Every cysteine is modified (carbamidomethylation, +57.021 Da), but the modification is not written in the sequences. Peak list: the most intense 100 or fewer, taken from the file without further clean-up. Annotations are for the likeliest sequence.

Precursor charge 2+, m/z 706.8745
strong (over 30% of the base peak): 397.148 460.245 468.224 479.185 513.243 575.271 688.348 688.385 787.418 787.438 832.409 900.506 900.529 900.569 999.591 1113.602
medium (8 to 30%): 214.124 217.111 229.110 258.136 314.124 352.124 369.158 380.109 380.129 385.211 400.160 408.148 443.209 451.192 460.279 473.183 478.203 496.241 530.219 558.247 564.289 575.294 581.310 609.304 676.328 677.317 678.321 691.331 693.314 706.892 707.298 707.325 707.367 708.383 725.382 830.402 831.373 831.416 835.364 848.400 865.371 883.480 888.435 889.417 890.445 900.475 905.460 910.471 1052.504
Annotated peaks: [(460.245, "y4+"), (575.271, "y5+ +D"), (688.348, "y6+ +I"), (787.438, "y7+ +V"), (900.506, "y8+ +L"), (999.591, "y9+ +V"), (1113.602, "y10+ +N"), (513.243, "b6+"), (725.382, "b8+ +LV"), (558.247, "y5-NH3+"), (385.211, "y7-H2O++"), (883.480, "y8-NH3+"), (397.148, "b5-NH3+"), (609.304, "b7-NH3+")]
Top candidate: GAGNNVLVIDGQQK
Confidence in the match: 90%
Mods: none
Monoisotopic mass: 1411.7419 Da
Error: -5.3 ppm
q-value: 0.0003
Order taken from the database: G1-N4, G11-K14

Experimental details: Sample: Homo sapiens. The sample: strain: 201B7 induced pluripotent stem cell line (passage 32); material: cell lysate tryptic digest. The proteins were cleaved with trypsin. Data acquired on TripleTOF 5600.